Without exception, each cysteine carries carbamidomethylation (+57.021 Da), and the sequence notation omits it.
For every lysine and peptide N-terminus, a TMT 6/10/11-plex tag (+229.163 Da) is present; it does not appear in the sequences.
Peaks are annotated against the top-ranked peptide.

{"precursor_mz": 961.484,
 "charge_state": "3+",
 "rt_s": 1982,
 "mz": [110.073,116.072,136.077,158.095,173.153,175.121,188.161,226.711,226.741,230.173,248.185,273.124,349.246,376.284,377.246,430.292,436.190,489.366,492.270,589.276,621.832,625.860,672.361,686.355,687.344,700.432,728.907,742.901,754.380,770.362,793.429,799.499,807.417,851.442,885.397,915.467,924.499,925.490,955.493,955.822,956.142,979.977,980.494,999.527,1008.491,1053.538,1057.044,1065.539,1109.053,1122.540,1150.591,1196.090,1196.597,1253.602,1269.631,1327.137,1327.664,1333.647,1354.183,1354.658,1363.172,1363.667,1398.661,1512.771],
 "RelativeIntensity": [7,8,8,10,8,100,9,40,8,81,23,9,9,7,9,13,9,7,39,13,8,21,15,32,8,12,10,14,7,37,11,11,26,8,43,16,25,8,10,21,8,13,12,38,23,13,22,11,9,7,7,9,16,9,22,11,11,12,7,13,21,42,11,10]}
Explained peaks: {"y1": 175.121, "y6": 754.380, "y8": 924.499, "y9": 1053.538, "y11": 1269.631, "y12": 1398.661, "y15²⁺": 999.527, "y16²⁺": 1057.044, "y18²⁺": 1196.090, "y19²⁺": 1253.602, "b1": 377.246, "b2": 492.270, "b4": 770.362, "b5": 885.397, "b6²⁺": 621.832, "b7²⁺": 686.355, "b8²⁺": 742.901, "b9²⁺": 807.417, "b11²⁺": 915.467, "b12²⁺": 979.977, "b13²⁺": 1008.491, "b19²⁺": 1354.658, "y1-NH3": 158.095, "y2-NH3": 273.124, "y3-NH3": 436.190, "a1": 349.246, "p-H2O³⁺": 955.493, "p-NH3³⁺": 955.822, "Y immonium": 136.077, "tag ion": 230.173, "y8 isotope": 925.490, "p-NH3³⁺ isotope": 956.142, "b12²⁺ isotope": 980.494, "y18²⁺ isotope": 1196.597}
Proposed sequence: FDYDDKEIESEEGLSTLYDR 0.99
Modified residues: only the fixed ones; Chemical formula: C121[13C]8H194N26[15N]2O46; Calculated monoisotopic mass: 2881.3911 Da; Share of listed intensity explained: 65%; Bonds covered: 13 of 19; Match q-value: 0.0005; Source protein: KDEL-tailed cysteine endopeptidase CEP2 (CEP2, Q9STL4); Peptide ends: one end was not made by the enzyme

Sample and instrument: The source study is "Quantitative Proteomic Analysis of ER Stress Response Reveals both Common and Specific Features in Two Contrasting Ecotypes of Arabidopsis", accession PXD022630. Origin (species): Arabidopsis thaliana. Conditions of this sample: material: whole seedlings. Digestion of the proteins employed trypsin. Instrument: Q Exactive (fragmentation by HCD).